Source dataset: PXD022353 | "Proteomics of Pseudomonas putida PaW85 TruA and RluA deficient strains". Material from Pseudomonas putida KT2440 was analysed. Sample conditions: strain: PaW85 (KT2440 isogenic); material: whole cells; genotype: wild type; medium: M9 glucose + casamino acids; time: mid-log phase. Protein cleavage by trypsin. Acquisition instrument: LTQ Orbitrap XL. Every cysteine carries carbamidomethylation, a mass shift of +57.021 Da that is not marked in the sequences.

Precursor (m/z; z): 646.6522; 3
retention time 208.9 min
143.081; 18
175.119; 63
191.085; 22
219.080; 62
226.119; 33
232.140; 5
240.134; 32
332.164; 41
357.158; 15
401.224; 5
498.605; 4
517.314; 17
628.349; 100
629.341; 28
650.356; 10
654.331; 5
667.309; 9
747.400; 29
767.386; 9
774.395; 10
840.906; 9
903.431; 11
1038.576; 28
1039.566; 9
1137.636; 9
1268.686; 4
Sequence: EKFSLAEMVEHFDLSR, 90%
Mods: none
Precursor mass error: -0.3 ppm
Source protein: Glutamate--tRNA ligase (gltX, Q88LF6)
Location: 290-305
Organism: Pseudomonas putida
Order not fixed by the main ion series: E1-K2, S4-L5, A6-V9, H11-S15
Peak assignments: 175.119 = y1 | 240.134 = b2-H2O | 667.309 = y11++ | 767.386 = y13++ | 774.395 = y6 | 840.906 = y14++ | 903.431 = y7